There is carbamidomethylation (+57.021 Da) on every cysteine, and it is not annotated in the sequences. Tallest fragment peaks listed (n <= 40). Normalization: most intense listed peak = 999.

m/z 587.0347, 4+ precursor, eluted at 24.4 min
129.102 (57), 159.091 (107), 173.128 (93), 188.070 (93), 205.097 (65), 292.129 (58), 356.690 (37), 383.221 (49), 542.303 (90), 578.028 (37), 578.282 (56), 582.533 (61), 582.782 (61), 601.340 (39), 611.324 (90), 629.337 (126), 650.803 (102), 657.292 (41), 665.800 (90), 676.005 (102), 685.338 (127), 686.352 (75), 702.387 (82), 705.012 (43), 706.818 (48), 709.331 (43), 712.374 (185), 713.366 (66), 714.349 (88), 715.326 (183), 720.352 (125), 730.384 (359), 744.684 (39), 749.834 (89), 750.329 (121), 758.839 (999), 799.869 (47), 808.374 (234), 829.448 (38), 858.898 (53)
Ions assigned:
758.839  y12 2+
730.384  b8
808.374  y13 2+
712.374  b8-H2O
715.326  y11 2+
685.338  b19 3+
629.337  b7
750.329  y12-NH3 2+
159.091  imm. W
650.803  y10 2+
611.324  b7-H2O
542.303  b6
749.834  y12-H2O 2+
714.349  b20 3+
702.387  a8
205.097  y1
582.533  prec-H2O 4+
582.782  prec-NH3 4+
292.129  y2
858.898  y14 2+
706.818  y11-NH3 2+
601.340  a7
744.684  y20 3+
829.448  b9
356.690  b8-H2O 2+
Peptide candidates: {"LARGSGSTVSEAECRRAQHSW": "90%"}
Molecular formula: C95H153N35O33S | Bond coverage: 9 of 20 | Protein's organism: Homo sapiens | Precursor neutral mass: 2344.110 Da

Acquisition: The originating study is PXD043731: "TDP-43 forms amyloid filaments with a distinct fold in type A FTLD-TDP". Organism: Homo sapiens. Peptides were produced with chymotrypsin as the protease. Precursors were fragmented using HCD; instrument: Orbitrap Eclipse.